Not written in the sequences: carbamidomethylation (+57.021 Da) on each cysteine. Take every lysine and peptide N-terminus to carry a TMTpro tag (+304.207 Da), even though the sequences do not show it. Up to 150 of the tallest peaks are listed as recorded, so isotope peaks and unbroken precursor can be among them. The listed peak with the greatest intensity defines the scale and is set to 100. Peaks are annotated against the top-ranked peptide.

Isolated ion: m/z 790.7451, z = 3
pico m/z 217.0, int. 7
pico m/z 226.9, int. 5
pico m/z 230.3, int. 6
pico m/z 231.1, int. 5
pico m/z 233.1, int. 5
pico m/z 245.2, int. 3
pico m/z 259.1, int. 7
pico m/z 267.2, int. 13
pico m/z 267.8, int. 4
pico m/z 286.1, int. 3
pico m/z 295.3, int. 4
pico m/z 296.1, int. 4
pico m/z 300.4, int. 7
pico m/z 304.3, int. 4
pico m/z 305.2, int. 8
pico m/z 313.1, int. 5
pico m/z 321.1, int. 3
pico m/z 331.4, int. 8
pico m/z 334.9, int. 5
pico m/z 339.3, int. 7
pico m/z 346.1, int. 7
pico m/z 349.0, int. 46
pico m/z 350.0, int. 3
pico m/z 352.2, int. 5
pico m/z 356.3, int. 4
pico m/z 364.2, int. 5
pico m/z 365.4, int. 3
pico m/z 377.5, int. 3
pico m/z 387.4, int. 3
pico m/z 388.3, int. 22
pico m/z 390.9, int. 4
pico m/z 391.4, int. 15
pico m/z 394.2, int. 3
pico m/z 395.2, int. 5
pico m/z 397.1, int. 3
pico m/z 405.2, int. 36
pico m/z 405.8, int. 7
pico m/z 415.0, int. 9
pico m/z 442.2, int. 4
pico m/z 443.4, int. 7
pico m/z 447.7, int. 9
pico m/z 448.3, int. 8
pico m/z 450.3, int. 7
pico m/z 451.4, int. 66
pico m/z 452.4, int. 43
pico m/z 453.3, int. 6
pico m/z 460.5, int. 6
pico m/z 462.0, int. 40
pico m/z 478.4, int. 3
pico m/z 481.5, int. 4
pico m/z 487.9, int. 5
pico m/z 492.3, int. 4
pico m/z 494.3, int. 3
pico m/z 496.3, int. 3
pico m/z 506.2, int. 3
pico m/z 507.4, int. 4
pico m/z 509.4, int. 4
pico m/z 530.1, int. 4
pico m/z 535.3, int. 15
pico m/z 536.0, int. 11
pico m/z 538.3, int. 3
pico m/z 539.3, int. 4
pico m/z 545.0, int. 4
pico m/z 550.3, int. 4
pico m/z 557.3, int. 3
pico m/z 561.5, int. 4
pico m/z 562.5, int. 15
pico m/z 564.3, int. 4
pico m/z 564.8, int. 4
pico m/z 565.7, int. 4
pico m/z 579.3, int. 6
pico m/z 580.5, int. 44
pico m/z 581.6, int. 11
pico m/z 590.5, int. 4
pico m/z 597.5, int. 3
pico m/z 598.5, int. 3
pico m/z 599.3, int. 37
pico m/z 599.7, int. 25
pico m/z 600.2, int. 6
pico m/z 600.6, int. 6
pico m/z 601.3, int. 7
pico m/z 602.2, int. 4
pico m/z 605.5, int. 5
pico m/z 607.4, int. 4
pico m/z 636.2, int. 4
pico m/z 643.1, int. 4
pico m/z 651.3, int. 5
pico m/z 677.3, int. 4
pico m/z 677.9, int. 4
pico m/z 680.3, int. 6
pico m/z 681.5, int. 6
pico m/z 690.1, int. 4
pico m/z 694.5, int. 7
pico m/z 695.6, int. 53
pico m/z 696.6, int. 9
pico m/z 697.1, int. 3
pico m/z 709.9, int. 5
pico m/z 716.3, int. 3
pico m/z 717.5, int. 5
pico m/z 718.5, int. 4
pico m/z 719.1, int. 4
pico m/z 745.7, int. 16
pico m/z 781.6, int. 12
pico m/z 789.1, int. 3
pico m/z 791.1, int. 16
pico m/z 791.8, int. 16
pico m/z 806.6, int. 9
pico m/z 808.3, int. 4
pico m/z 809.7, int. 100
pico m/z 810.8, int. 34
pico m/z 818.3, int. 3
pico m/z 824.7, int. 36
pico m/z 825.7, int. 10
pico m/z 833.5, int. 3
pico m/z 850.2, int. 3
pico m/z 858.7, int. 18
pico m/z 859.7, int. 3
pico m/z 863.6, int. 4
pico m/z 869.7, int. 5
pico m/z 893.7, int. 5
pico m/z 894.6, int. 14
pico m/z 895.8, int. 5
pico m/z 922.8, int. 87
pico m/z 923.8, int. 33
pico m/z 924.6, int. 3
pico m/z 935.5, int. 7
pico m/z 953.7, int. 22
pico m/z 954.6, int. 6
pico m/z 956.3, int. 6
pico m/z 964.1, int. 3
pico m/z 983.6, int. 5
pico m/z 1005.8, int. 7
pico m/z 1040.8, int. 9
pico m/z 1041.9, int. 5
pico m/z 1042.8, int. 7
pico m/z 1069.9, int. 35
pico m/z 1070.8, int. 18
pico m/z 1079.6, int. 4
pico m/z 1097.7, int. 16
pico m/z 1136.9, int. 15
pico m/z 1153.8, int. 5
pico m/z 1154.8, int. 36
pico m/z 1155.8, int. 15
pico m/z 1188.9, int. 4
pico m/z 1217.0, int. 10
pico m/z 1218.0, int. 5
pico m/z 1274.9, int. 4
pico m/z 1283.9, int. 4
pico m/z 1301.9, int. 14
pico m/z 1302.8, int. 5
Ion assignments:
m/z 451.4: y1
m/z 462.0: b5^2
m/z 562.5: y2-H2O
m/z 580.5: y2
m/z 581.6: y2 isotope
m/z 695.6: y3
m/z 781.6: y11^2 or a4
m/z 806.6: y4-H2O
m/z 809.7: b4
m/z 810.8: b4 isotope
m/z 824.7: y4
m/z 825.7: y4 isotope
m/z 922.8: b5
m/z 923.8: b5 isotope
m/z 953.7: y5
m/z 954.6: y5 isotope
m/z 1040.8: y6
m/z 1041.9: y6 isotope
m/z 1069.9: b6
m/z 1070.8: b6 isotope
m/z 1097.7: y7
m/z 1154.8: y8
m/z 1155.8: y8 isotope
m/z 1217.0: b7
m/z 1218.0: b7 isotope
m/z 1301.9: y9
m/z 1302.8: y9 isotope
Candidate: M(+15.99)FPLIFFGGSEEDEK (99%)
Elemental formula: C97[13C]14H166N18[15N]4O32S; Theoretical neutral mass: 2369.2110 Da; Precursor error: +1.0 ppm; Backbone bonds with an ion: 11 of 14; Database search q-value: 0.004; Source protein: Transmembrane protein 65 (Tmem65, Q4VAE3); Residues: 215-229; Organism: Mus musculus

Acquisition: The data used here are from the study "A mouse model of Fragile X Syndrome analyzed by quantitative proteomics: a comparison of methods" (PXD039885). The sample material stems from Mus musculus. Cryopulverized cerebellum lysed by sonication, DTT/CAA, SP3 cleanup and on-bead Trypsin/LysC digestion; TMTpro labeling and high pH reverse phase fractionation; EASY-nLC 1200, 50 cm EASY-Spray column, Orbitrap Eclipse with MS2, SPS-MS3 or RTS-MS3 acquisition. Recorded for this sample: material: cerebellum; tmt mix: wild type and Fmr1 knockout. Enzyme: trypsin. Precursors were fragmented using HCD; instrument: Orbitrap Eclipse. Fragment tolerance: 0.5 m/z.